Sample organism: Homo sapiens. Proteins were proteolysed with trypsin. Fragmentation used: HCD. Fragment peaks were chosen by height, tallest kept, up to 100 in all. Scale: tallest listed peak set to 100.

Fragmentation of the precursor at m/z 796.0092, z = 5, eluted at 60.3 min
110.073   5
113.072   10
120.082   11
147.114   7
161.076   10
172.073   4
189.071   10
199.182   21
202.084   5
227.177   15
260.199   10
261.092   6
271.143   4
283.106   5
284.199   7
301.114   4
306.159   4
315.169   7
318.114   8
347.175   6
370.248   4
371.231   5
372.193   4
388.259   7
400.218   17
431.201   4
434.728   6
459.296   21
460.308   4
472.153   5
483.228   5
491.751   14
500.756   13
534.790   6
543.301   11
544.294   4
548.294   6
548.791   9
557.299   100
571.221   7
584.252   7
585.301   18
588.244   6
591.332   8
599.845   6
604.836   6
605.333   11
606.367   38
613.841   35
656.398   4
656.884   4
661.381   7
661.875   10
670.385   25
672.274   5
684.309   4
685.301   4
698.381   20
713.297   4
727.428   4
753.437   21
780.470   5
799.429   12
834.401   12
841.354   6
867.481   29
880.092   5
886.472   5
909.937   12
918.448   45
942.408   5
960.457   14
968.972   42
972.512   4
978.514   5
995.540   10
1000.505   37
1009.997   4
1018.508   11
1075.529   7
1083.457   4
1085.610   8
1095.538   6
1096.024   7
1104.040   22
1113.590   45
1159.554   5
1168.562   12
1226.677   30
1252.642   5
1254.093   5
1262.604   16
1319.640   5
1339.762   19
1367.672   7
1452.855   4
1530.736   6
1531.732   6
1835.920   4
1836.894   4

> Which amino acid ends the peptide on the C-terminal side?
Lysine, written K.

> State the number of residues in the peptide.
Its length is 35 residues.

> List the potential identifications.
RGWGQLTSNLLLIGMEGNVTPAHYDEQQNFFAQIK
Confidence: 99%

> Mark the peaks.
b10(2+) (557.299), y15(2+) (918.448), b10 (1113.590), y16(2+) (968.972), y5 (606.367), b9 (1000.505), b11(2+) (613.841), b11 (1226.677), y7 (867.481), b12(2+) (670.385), y19(2+) (1104.040), int(LL-CO) (199.182), y4 (459.296), y6 (753.437), b6 (698.381), b12 (1339.762), b7(2+) (400.218), y22(2+) (1262.604), int(LL) (227.177), b9-H2O(2+) (491.751), y16-NH3(2+) (960.457), b9(2+) (500.756), y20(2+) (1168.562), b7 (799.429), y15-NH3(2+) (909.937), y13(2+) (834.401), b11-NH3(2+) (605.333), F immonium (120.082), y17(2+) (1018.508), int(GM-CO) (161.076), int(GM) (189.071), y2 (260.199), y8 (995.540), b12-NH3(2+) (661.875), b10-NH3(2+) (548.791), int(GME) (318.114), y18(2+) (1075.529), int(PAHYD) (584.252), y1 (147.114), y3 (388.259), int(LIG) (284.199), int(SNL) (315.169), b12-H2O(2+) (661.381), y11 (1367.672), y12 M+1 (1531.732), b11-H2O(2+) (604.836), b10-H2O(2+) (548.294), b8-H2O(2+) (434.728), y12 (1530.736), int(ME) (261.092), int(FAQ) (347.175), int(EGN-H2O) (283.106), int(SN) (202.084), y20-H2O(2+) (1159.554), H immonium (110.073), y10 (1252.642), y3-NH3 (371.231), y8-NH3 (978.514), int(IGME) (431.201), int(PAHYDE) (713.297), int(GN) (172.073), y17-NH3(2+) (1009.997), y3-H2O (370.248), int(PAH) (306.159), int(EGN) (301.114), b13 (1452.855), int(GNV) (271.143), int(GNVT) (372.193), a9 (972.512)

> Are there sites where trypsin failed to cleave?
Missed sites: 1, after R1.

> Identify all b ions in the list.
b6, b7, b9, b10, b11, b12 and b13.